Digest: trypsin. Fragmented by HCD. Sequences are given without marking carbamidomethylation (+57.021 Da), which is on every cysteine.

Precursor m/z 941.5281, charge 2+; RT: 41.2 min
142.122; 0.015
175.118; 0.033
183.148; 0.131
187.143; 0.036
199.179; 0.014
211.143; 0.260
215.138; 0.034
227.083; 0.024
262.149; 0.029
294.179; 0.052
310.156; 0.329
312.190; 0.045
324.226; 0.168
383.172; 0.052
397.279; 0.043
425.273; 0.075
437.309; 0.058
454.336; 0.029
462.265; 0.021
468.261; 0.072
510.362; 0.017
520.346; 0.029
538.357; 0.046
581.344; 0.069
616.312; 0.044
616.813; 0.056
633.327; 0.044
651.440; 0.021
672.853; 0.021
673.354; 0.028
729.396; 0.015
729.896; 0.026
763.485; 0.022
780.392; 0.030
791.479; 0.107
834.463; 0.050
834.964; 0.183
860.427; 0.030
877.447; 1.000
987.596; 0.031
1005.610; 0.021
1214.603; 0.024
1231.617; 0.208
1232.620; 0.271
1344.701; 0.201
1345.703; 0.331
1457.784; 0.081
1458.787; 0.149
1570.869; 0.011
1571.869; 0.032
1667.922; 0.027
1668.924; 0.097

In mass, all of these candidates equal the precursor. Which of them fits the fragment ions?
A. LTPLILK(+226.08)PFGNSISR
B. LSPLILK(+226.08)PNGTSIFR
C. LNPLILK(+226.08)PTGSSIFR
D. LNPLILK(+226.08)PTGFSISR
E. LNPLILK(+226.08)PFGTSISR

A, which is LTPLILK(+226.08)PFGNSISR.

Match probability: 90%
Labelled peaks: y8 877.447, y10 isotope 1345.703, y9 isotope 1232.620, internal PL 211.143, y9 1231.617, y10 1344.701, internal PLI 324.226, internal PL-CO 183.148, internal PLILK(+226.08) 791.479, y11 1457.784, b4 425.273, internal LK(+226.08) 468.261, internal ILK(+226.08) 581.344, internal PLIL 437.309, y9²⁺ isotope 616.813, b3-H2O 294.179, y13²⁺ 834.463, b5 538.357, b3 312.190, y9²⁺ 616.312, y6 633.327, a4 397.279, a2 187.143, b2 215.138, y1 175.118, b7-H2O 987.596, y8-NH3 860.427, y7 780.392, b5-H2O 520.346, y2 262.149, y10²⁺ isotope 673.354, y13 1667.922, y4 462.265, b7 1005.610, b6 651.440, y10²⁺ 672.853, a5 510.362, y11²⁺ 729.396, y12 1570.869